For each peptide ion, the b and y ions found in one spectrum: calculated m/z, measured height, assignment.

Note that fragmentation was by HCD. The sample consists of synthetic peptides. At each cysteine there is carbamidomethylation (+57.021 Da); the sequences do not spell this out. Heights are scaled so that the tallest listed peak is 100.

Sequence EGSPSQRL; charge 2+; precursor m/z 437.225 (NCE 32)
[132.102,6] [y1]
[187.071,11] [b2]
[274.103,2] [b3]
[288.203,11] [y2]
[300.677,91] [y5²⁺]
[344.193,6] [y6²⁺]
[416.262,25] [y3]
[503.294,96] [y4]
[600.346,100] [y5]
[687.378,13] [y6]
[744.400,10] [y7]

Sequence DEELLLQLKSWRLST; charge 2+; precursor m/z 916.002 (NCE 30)
[245.077,35] [b2]
[374.119,100] [b3]
[476.283,14] [y4]
[487.203,84] [b4]
[559.819,2] [y9²⁺]
[600.288,49] [b5]
[616.362,16] [y10²⁺]
[662.362,16] [y5]
[672.904,14] [y11²⁺]
[713.372,19] [b6]
[729.446,12] [y12²⁺]
[749.394,53] [y6]
[756.414,12] [b12²⁺]
[793.967,9] [y13²⁺]
[812.956,5] [b13²⁺]
[841.430,9] [b7]
[856.473,5] [b14²⁺]
[858.488,7] [y14²⁺]
[877.489,44] [y7]
[954.514,7] [b8]
[990.573,37] [y8]
[1118.632,47] [y9]
[1169.641,2] [b10]
[1231.716,40] [y10]
[1344.800,19] [y11]
[1457.884,2] [y12]

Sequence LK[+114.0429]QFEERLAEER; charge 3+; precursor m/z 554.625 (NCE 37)
[175.119,48] [y1]
[304.162,59] [y2]
[356.229,8] [b2]
[387.217,9] [y6²⁺]
[433.204,38] [y3]
[451.738,23] [y7²⁺]
[484.288,5] [b3]
[504.241,8] [y4]
[516.259,9] [y8²⁺]
[589.794,36] [y9²⁺]
[617.325,10] [y5]
[653.823,100] [y10²⁺]
[774.892,50] [y11²⁺]
[1045.542,7] [b7]

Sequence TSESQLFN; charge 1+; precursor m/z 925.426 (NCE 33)
[133.061,33] [y1]
[189.087,68] [b2]
[280.129,53] [y2]
[318.130,100] [b3]
[405.162,65] [b4]
[533.220,77] [b5]
[646.304,55] [b6]